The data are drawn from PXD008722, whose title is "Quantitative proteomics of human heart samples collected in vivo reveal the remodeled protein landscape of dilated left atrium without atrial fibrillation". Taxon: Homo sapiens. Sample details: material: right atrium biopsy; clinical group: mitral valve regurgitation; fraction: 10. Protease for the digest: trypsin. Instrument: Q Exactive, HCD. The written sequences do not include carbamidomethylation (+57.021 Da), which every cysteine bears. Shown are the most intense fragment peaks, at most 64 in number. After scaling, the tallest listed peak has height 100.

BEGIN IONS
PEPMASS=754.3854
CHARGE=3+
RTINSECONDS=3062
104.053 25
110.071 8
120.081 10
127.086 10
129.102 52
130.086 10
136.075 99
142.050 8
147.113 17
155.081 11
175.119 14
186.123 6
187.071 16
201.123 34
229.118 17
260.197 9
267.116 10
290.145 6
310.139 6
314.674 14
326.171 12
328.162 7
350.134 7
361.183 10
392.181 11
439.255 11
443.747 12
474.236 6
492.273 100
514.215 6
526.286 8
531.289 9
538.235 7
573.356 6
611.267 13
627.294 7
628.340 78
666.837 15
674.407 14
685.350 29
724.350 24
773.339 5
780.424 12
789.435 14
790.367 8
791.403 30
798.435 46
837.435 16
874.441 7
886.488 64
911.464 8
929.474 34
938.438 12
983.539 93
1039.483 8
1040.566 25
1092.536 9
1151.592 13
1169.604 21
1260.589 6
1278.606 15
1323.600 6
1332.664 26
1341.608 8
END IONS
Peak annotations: 147.11 (y1), 260.20 (y2), 573.36 (y5), 674.41 (y6), 789.44 (y7), 886.49 (y8), 443.75 (y8++), 983.54 (y9), 492.27 (y9++), 1040.57 (y10), 1169.60 (y11), 1332.66 (y12), 666.84 (y12++), 685.35 (b7), 798.44 (b8), 929.47 (b9), 1092.54 (b10), 1278.61 (b12), 129.10 (y1-H2O), 130.09 (y1-NH3), 1151.59 (y11-H2O), 780.42 (b8-H2O), 911.46 (b9-H2O), 1260.59 (b12-H2O), 127.09 (internal-GP-CO), 155.08 (internal-GP), 187.07 (internal-Q[+0.9840]G), 201.12 (internal-DL-CO), 229.12 (internal-DL), 310.14 (internal-PPD), 326.17 (internal-PDL), 350.13 (internal-YQ[+0.9840]G), 439.26 (internal-PDLL), 514.22 (internal-PDTAE), 611.27 (internal-PPDTAE), 627.29 (internal-PDTAEI), 104.05 (imm. M), 136.08 (imm. Y)
Peptide: GSKSPDLLMYQ[+0.9840]GPPDTAEIIK
Certainty: 0.99
Other contenders: none
Explained intensity: 73%; Protein match: Alpha-ketoglutarate dehydrogenase component 4 (KGD4, P82909); Residues: 58-78; Taxon: Homo sapiens; Order not fixed by the main ion series: G1-L7, A17-I19